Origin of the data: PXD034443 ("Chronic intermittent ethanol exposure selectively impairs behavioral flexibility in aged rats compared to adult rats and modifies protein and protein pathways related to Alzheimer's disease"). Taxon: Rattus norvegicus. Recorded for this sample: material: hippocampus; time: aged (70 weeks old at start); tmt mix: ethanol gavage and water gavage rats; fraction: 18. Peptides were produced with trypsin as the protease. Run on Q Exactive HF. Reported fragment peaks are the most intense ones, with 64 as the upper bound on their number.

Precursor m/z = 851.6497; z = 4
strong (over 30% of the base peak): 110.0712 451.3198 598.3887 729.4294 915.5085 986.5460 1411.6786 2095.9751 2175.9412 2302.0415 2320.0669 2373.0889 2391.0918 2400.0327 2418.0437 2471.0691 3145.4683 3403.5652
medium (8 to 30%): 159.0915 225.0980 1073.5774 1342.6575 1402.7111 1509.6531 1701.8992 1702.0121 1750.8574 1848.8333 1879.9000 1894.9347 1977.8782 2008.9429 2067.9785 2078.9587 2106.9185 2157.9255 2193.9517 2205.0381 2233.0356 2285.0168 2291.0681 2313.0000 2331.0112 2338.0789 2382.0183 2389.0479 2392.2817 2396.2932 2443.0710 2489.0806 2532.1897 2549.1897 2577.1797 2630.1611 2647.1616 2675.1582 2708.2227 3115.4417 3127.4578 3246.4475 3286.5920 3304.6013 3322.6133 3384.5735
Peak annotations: H immonium (110.07); W immonium (159.09); int(SH) (225.10); y1+ (451.32); y2+ (598.39); y3+ (729.43); y4+ (915.51); y5+ (986.55); y6+ (1073.58); b9+ (1342.66); b10-H3PO4+ (1411.68); b10+ (1509.65); b13-H3PO4+ (1750.86); b13+ (1848.83); b14-H3PO4+ (1879.90); y13+ (1894.93); b14+ (1977.88); b15-H3PO4+ (2008.94); b16-H3PO4+ (2095.98); b15+ (2106.92); b16-H2O+ (2175.94); b16+ (2193.95); b17-H3PO4+ (2233.04); b17-H2O+ (2313.00); b18-H3PO4+ (2320.07); b17+ (2331.01); b19-H3PO4+ (2391.09); b18-H2O+ (2400.03); b18+ (2418.04); b19-H2O+ (2471.07); b19+ (2489.08); b20-H3PO4+ (2577.18); a20+ (2647.16); b20+ (2675.16); b21-H3PO4+ (2708.22); parent+ (3403.57)
Ranked matches:
- [TMTpro]-SQFSESESRS[Phospho]PLEEESHSAWMFK[TMTpro] [30%]
- [TMTpro]-S[Phospho]QFSESESRSPLEEESHSAWMFK[TMTpro] [30%]
- [TMTpro]-SQFS[Phospho]ESESRSPLEEESHSAWMFK[TMTpro] [20%]
- [TMTpro]-SQFSES[Phospho]ESRSPLEEESHSAWMFK[TMTpro] [5%]